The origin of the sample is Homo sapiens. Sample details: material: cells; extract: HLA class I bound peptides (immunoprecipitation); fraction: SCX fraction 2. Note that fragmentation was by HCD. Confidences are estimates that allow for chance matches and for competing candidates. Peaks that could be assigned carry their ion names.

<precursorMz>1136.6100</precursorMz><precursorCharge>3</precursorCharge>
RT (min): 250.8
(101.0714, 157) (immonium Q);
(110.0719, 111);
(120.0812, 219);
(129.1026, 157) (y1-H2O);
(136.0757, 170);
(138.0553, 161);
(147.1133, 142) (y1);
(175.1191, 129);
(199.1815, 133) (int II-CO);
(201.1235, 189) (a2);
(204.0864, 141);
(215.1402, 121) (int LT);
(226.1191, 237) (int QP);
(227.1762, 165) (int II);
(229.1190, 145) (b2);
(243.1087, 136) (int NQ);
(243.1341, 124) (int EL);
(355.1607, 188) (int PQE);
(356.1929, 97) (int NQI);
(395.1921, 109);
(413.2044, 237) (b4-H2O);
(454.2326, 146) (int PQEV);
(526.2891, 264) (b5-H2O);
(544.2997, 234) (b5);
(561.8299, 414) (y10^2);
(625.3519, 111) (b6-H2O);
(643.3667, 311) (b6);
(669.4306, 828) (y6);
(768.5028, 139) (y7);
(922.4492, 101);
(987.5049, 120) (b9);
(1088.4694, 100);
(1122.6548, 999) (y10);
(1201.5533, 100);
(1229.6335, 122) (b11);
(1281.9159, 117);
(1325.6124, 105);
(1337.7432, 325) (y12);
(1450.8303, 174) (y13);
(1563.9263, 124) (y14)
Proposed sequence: DLTTLVSQELEC(cam)VNQIIISQPQEVPAQLLK isolated at M+1
Match confidence: probable, 90%
Other possibilities: n/a
Calculated mass: 3405.8065 Da; Intensity explained: 81%; Species: Homo sapiens; Measured neutral mass: 3406.808 Da (M+1 peak); Order taken from the database: D1-L2, T3-L5, S7-E9, L10-E11, C12-I16, S19-Q20, P21-E23, P25-L29